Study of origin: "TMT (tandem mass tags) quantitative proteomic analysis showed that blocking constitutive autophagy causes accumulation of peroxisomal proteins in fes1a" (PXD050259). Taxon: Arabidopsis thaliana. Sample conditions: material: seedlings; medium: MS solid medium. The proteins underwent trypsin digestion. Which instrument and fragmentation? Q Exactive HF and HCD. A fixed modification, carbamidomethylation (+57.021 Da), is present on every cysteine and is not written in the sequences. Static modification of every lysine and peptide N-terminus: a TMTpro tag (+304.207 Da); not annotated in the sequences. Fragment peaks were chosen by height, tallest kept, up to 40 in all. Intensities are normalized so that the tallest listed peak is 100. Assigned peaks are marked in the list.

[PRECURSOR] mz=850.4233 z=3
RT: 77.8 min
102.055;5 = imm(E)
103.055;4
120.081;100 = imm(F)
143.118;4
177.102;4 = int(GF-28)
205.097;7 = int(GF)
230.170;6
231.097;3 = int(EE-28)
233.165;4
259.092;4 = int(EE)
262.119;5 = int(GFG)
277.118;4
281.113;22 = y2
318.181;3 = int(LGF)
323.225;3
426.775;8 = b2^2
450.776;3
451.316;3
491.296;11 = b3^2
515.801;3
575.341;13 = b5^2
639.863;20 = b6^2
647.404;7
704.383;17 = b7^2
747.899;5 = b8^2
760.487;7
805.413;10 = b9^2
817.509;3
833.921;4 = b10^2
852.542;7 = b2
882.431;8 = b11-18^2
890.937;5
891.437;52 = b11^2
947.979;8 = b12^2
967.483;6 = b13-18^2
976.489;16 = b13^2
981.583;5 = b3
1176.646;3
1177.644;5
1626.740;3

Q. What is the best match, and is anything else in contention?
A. KDEPAEESDGDLGFGLFD (secure, 99%)

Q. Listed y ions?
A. y2.